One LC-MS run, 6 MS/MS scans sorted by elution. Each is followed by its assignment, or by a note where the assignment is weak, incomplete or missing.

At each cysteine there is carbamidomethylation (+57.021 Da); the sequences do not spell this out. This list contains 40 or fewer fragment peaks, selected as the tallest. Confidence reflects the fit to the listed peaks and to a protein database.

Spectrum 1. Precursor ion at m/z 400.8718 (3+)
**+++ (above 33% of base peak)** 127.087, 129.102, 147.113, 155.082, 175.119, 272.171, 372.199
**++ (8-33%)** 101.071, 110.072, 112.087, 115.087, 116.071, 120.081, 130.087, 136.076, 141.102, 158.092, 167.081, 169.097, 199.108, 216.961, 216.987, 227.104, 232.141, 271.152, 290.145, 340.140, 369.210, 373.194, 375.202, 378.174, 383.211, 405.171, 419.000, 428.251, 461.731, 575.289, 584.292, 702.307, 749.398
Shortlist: {"GPAPEPHSPPSK": 0.75, "something else": 0.25}
Fragment assignments:
| m/z | ion |
|---|---|
| 147.113 | y1 |
| 428.251 | y4 |
| 749.398 | y7 |
| 375.202 | y7 2+ |
| 155.082 | b2 |
| 129.102 | y1-H2O |
| 130.087 | y1-NH3 |
| 378.174 | b8-H2O 2+ |
| 127.087 | a2 |
| 110.072 | immonium H |

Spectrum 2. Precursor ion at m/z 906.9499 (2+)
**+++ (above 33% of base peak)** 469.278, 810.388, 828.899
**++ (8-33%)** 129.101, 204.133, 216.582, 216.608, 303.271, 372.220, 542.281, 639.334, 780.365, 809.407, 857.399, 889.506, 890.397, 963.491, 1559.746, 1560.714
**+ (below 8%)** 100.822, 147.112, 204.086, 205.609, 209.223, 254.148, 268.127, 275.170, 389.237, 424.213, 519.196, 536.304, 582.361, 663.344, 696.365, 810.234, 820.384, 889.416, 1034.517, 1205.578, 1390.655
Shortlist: {"VGPP(ox)GPSGNAGPP(ox)GPP(ox)GPAGK": 0.75, "something else": 0.25}
Fragment assignments:
| m/z | ion |
|---|---|
| 147.112 | y1 |
| 204.133 | y2 |
| 275.170 | y3 |
| 372.220 | y4 |
| 542.281 | y6 |
| 639.334 | y7 |
| 696.365 | y8 |
| 809.407 | y9 |
| 963.491 | y11 |
| 1034.517 | y12 |
| 1205.578 | y14 |
| 1559.746 | y18 |
| 780.365 | y18 2+ |
| 828.899 | y19 2+ |
| 857.399 | y20 2+ |
| 254.148 | b3 |
| 424.213 | b5 |
| 820.384 | y19-NH3 2+ |
| 889.416 | b11-H2O |
| 890.397 | b11-NH3 |
| 129.101 | a2 |
| 268.127 | int. GPP(ox) |

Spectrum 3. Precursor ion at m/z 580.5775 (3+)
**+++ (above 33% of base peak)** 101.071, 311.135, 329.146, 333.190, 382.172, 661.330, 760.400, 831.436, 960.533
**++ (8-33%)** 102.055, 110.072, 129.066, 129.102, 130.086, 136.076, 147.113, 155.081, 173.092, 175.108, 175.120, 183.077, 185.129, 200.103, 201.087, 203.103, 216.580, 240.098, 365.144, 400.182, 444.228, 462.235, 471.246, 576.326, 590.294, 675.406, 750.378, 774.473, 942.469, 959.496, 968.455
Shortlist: {"EQMMN(deam)HSMSSGSGSLR": 0.40, "something else": 0.60}
Fragment assignments:
| m/z | ion |
|---|---|
| 175.120 | y1 |
| 750.378 | y8 |
| 968.455 | y10 |
| 240.098 | b2-H2O |
| 102.055 | a1 |
| 101.071 | immonium Q |
| 110.072 | immonium H |

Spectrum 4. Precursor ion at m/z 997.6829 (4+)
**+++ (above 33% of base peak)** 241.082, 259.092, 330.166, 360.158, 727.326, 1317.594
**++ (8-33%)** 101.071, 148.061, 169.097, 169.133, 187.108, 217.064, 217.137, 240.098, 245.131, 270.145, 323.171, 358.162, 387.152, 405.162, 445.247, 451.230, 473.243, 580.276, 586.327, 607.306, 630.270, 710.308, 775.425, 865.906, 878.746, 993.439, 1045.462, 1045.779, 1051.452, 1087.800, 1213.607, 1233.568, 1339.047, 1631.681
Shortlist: {"LMDILYASEEHEGHTEEPEAEEQAHEQQPPQQEE": 0.60, "something else": 0.40}
Fragment assignments:
| m/z | ion |
|---|---|
| 148.061 | y1 |
| 405.162 | y3 |
| 630.270 | y5 |
| 727.326 | y6 |
| 245.131 | b2 |
| 360.158 | b3 |
| 473.243 | b4 |
| 586.327 | b5 |
| 1087.800 | b28 3+ |
| 259.092 | y2-H2O |
| 387.152 | y3-H2O |
| 710.308 | y6-NH3 |
| 217.137 | a2 |
| 445.247 | a4 |
| 323.171 | int. QPP |
| 451.230 | int. QQPP |
| 580.276 | int. PPQQE |
| 101.071 | immonium Q |

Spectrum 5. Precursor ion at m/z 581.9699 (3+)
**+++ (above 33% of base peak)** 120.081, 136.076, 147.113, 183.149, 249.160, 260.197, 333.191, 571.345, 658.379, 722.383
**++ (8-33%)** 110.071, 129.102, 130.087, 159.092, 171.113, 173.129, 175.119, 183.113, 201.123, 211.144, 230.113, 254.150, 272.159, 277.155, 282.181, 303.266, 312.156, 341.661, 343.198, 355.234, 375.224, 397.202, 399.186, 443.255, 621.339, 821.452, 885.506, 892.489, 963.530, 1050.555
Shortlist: {"LYPIAN(deam)GNNQSPVDIK": 0.60, "LYPIANGN(deam)NQSPVDIK": 0.15, "LYPIANGNN(deam)QSPVDIK": 0.10, "something else": 0.15}
Positional isomers that this scan does not fully resolve.
From protein: Carbonic anhydrase 1 (CA1, P00915)
Organism: Homo sapiens
Fragment assignments for the leading candidate:
| m/z | ion |
|---|---|
| 147.113 | y1 |
| 260.197 | y2 |
| 375.224 | y3 |
| 571.345 | y5 |
| 658.379 | y6 |
| 277.155 | b2 |
| 129.102 | y1-H2O |
| 130.087 | y1-NH3 |
| 249.160 | a2 |
| 282.181 | int. PIA |
| 312.156 | int. PVD |
| 399.186 | int. SPVD |
| 136.076 | immonium Y |

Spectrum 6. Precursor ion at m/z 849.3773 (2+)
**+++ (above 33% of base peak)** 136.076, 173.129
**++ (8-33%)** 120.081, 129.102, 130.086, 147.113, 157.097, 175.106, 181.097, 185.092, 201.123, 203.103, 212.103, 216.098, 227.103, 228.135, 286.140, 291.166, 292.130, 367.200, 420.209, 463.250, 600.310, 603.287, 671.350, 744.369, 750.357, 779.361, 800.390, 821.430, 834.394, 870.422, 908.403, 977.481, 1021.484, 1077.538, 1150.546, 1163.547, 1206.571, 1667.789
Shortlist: {"TTTN(deam)EELEDMLESGK": 0.95}
PTMs: deamidation on N4
Molecular formula: C68H112N16O32S
Explained intensity: 26%
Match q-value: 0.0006
From protein: Syntaxin-1B (STX1B, P61266)
Organism: Homo sapiens
Order taken from the database: T3-E6, D9-L11, S13-G14
Fragment assignments:
| m/z | ion |
|---|---|
| 147.113 | y1 |
| 291.166 | y3 |
| 420.209 | y4 |
| 779.361 | y7 |
| 908.403 | y8 |
| 1021.484 | y9 |
| 203.103 | b2 |
| 129.102 | y1-H2O |
| 130.086 | y1-NH3 |
| 185.092 | b2-H2O |
| 286.140 | b3-H2O |
| 175.106 | a2 |

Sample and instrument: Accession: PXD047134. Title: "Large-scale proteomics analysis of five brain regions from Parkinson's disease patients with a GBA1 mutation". The analysed material came from Homo sapiens. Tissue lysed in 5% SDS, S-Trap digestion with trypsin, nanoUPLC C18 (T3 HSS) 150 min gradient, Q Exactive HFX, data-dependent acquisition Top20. Conditions of this sample: material: brain tissue; clinical group: control. Digestion: trypsin. Frag. method: HCD.